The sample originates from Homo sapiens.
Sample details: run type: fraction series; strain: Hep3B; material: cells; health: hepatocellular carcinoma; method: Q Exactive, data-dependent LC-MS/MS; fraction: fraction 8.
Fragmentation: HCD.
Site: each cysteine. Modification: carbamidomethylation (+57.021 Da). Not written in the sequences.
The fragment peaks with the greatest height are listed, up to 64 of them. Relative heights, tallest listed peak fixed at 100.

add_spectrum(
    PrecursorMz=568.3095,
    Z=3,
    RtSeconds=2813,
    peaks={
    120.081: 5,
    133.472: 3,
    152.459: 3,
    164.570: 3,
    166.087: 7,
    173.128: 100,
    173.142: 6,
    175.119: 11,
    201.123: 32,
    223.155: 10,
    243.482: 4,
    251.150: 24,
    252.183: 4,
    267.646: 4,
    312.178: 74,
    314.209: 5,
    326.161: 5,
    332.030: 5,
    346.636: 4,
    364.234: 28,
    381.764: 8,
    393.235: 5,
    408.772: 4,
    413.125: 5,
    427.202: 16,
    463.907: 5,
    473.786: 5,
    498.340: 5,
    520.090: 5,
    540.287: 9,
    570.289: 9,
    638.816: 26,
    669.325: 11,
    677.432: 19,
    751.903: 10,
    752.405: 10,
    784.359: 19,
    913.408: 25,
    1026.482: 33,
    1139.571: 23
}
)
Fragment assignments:
- y1 +R, 175.119
- y2 +H, 312.178
- y3 +D, 427.202
- y4 +L, 540.287
- y5 +E, 669.325
- y6 +D, 784.359
- y7 +E, 913.408
- y8 +L, 1026.482
- y9 +L, 1139.571
- y9^2, 570.289
- y10^2 +H, 638.816
- y11^3 +L, 463.907
- y12^2 +L, 751.903
- b2 +SL, 201.123
- b3 +L, 314.209
- b6 +LHL, 677.432
- y5-18^2, 326.161
- a2, 173.128
- internal LH-28, 223.155
- internal LH, 251.150
- internal LLH, 364.234
- y12^2 13C, 752.405
Interpretation: SLLLHLLEDELDHR
P(correct): 0.99
Modified residues: none | Calculated mass: 1701.9050 Da | Precursor error: +1.0 ppm | Matched intensity: 86% | Protein: Zinc finger C3HC-type protein 1 (ZC3HC1, Q86WB0) | Position in protein: 215-228 | Species: Homo sapiens | Neutral mass: 1701.907 Da | Order not shown by the fragments: S1-L2